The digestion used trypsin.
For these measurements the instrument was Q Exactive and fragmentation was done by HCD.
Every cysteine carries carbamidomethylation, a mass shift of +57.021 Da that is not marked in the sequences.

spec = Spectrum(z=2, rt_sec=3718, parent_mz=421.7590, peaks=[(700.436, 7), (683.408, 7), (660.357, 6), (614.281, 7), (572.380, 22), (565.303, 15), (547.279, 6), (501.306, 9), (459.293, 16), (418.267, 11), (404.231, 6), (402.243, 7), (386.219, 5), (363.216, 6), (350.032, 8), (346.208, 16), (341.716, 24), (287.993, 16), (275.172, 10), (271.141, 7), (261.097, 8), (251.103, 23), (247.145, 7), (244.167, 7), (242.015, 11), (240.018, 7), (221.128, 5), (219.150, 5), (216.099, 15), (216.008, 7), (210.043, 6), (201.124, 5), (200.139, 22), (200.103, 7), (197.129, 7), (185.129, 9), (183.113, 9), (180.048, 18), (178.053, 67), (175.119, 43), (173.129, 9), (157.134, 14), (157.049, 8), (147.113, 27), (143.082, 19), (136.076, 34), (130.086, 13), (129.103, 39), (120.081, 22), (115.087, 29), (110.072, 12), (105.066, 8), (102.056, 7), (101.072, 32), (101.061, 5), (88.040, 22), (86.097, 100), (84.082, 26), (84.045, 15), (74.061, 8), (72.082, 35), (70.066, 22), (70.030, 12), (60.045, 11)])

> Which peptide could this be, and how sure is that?
AAQLLAGAK (very strong)

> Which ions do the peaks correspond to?
| m/z | ion |
|---|---|
| 84.045 | imm(Q-NH3) |
| 84.082 | imm(K-NH3) |
| 86.097 | imm(L/I) |
| 101.072 | imm(Q) |
| 115.087 | a2 |
| 129.103 | y1-H2O |
| 130.086 | y1-NH3 |
| 143.082 | b2 |
| 147.113 | y1 |
| 200.103 | internal-AGA |
| 200.139 | y2-H2O |
| 201.124 | y2-NH3 |
| 271.141 | b3 |
| 275.172 | y3 |
| 346.208 | y4 |
| 459.293 | y5 |
| 572.380 | y6 |
| 683.408 | y7-NH3 |
| 700.436 | y7 |

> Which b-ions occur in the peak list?
b2 and b3.

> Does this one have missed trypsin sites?
It has none.

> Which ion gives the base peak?
Ion imm(L/I) is the peak at m/z 86.097: the immonium ion of leucine or isoleucine.

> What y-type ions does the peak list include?
y1, y3, y4, y5, y6 and y7.